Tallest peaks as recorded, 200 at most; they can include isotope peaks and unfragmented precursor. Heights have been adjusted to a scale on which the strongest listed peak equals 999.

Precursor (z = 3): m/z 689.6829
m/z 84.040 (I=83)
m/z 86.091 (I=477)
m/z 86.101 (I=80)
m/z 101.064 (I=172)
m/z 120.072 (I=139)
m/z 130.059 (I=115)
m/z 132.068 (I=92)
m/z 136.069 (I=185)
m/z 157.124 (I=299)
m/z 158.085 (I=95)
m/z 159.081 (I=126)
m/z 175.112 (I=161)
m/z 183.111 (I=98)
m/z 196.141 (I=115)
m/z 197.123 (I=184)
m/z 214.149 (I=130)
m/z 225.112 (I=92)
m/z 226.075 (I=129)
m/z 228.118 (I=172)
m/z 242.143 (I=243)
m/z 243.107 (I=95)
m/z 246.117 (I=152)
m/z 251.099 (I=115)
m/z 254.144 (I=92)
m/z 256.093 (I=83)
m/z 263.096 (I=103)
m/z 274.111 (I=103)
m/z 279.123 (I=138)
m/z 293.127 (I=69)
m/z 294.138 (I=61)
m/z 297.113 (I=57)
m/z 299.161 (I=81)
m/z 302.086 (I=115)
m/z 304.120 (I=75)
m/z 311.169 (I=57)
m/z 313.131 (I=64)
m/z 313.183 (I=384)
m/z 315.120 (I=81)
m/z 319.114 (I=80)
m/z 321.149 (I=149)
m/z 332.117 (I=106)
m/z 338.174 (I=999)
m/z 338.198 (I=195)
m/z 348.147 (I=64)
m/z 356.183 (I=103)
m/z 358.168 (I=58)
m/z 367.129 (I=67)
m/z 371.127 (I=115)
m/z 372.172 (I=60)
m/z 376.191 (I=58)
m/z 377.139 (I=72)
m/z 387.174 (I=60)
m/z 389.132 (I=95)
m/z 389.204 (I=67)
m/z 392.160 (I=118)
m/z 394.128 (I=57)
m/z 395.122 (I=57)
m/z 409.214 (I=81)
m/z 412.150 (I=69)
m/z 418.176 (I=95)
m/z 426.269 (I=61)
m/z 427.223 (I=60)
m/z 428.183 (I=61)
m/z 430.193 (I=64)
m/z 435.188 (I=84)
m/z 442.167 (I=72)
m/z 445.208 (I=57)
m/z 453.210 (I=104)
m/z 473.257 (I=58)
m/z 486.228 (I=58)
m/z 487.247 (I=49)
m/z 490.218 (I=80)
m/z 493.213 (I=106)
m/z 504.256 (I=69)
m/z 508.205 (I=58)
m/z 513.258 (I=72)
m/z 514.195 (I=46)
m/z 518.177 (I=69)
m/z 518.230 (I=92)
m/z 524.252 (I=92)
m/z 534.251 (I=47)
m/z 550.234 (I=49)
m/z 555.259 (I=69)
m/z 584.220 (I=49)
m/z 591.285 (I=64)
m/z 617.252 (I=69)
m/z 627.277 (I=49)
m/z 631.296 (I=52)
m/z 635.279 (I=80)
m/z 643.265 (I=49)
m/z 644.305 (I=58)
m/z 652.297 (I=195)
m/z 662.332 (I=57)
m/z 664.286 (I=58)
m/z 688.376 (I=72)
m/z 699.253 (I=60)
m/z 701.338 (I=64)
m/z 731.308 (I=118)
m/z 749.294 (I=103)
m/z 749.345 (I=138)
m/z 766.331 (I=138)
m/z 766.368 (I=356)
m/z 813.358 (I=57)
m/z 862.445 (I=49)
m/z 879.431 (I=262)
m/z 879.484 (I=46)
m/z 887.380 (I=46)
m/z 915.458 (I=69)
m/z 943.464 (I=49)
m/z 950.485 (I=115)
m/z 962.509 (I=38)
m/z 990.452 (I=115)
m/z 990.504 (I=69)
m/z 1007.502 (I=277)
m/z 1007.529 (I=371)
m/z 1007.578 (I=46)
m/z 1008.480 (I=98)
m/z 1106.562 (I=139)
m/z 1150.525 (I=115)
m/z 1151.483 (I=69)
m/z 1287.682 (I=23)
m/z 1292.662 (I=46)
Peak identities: 313.183: b3+ | 426.269: b4+ | 453.210: y3+ | 504.256: y9++ | 524.252: y4+ | 635.279: y5-NH3+ | 652.297: y5+ | 879.431: y7+ | 943.464: b8-H2O+ | 950.485: y8+ | 990.452: y9-NH3+ | 1007.502: y9+ | 1106.562: y10+ | 1292.662: y11+
Top hit: AIQIFDSWVGALNQADYR
Match confidence: 0.99
Could also be: none found
Modifications: none
Intensity explained: 15%
Cleavages seen: 10 of 17
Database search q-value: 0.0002
Taxon: Bacillus subtilis
Residues whose order the peaks leave open: A1-Q3, F5-S7, L12-N13, D16-R18

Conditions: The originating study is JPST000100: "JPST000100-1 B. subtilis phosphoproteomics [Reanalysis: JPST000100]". In terms of species, the sample is from Bacillus subtilis. Recorded for this sample: extract: phosphopeptide enrichment. The enzyme used for digestion was trypsin. Data acquired on TripleTOF 5600.